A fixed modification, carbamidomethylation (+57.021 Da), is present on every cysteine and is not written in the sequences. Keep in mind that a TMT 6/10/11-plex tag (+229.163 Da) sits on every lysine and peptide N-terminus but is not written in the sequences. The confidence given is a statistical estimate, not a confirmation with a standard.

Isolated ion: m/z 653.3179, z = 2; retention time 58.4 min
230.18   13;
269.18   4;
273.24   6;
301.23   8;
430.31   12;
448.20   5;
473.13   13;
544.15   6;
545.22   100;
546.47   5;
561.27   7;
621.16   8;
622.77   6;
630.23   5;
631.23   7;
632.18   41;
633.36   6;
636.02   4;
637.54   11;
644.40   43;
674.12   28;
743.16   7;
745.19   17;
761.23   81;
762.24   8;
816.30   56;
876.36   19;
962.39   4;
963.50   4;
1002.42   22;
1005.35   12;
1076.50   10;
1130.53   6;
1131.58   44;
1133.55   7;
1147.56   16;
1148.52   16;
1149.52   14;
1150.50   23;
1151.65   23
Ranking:
- AEDEAAWER 0.99
Modified residues: only the fixed ones
Precursor mass error: +1.0 ppm
Share of listed intensity explained: 74%
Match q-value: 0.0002
Protein's organism: Paratrimastix pyriformis
Order not shown by the fragments: none
Labelled peaks: 545.22 -> b3; 761.23 -> y6; 816.30 -> b6; 1131.58 -> b8; 644.40 -> precursor-H2O++; 632.18 -> y5; 674.12 -> b4; 1002.42 -> b7; 876.36 -> y7; 745.19 -> b5; 473.13 -> y3-NH3; 1005.35 -> y8; 430.31 -> b2; 762.24 -> y6 iso1; 301.23 -> b1; 561.27 -> y4; 743.16 -> y6-H2O; 273.24 -> a1; 633.36 -> y5 iso1; 544.15 -> y4-NH3

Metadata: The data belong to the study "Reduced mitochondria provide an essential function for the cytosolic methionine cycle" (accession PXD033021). The sample comes from Paratrimastix pyriformis. Experimental condition: material: cells; tmt channels: differential centrifugation subcellular fractions (LOPIT). The peptides come from proteins digested with trypsin. Acquisition details: instrument Orbitrap Fusion, fragmentation CID. Fragment masses are of low resolution, good to about 0.5 m/z.